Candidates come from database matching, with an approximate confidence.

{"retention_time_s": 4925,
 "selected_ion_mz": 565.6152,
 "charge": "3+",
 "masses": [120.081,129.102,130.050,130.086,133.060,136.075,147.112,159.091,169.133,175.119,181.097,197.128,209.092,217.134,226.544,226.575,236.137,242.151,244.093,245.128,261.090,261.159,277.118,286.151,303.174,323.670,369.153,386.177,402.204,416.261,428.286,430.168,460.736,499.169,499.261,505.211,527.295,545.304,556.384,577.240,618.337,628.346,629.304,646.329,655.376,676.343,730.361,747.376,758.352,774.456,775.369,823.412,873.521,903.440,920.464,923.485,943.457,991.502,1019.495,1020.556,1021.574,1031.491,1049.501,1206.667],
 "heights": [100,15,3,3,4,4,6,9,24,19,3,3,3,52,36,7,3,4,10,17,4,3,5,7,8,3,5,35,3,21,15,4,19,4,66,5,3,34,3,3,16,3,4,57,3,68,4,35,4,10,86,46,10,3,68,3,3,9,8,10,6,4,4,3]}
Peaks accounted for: 175.119 is y1, 303.174 is y2, 416.261 is y3, 545.304 is y4, 676.343 is y5, 823.412 is y6, 920.464 is y7, 460.736 is y7^2, 1049.501 is y8, 386.177 is b3, 499.261 is b4, 646.329 is b5, 323.670 is b5^2, 775.369 is b6, 1019.495 is b8, 286.151 is y2-17, 527.295 is y4-18, 903.440 is y7-17, 1031.491 is y8-18, 369.153 is b3-17, 629.304 is b5-17, 758.352 is b6-17, 618.337 is a5, 747.376 is a6, 991.502 is a8, 217.134 is int(PF-28), 242.151 is int(LQ), 245.128 is int(PF), 261.090 is int(ME), 261.159 is int(LF), 277.118 is int(FE), 505.211 is int(EPFM), 120.081 is F immonium
Call: RNDLFEPFMELQR - 0.99
Modifications: none | Calculated monoisotopic mass: 1693.8246 Da | Intensity explained: 79% | Bond coverage: 10 of 12 | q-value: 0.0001 | From protein: Molecular chaperone (Small heat shock protein) (Ferpe_0340, H9UAD8) | Residues: 5-17
Probably mixed in: LMDQWFVSMKPLAK, charge 3, m/z 565.30; its peaks: 147.112 is y1, 428.286 is y4, 556.384 is y5, 774.456 is y7, 873.521 is y8, 1206.667 is y10

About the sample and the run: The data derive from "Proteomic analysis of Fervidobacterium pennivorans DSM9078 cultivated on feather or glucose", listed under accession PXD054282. In terms of species, the sample is from Fervidobacterium pennivorans DSM 9078. The sample: strain: DSM 9078; genome: CP003260. Protease used: trypsin. The data come from Orbitrap Exploris 480.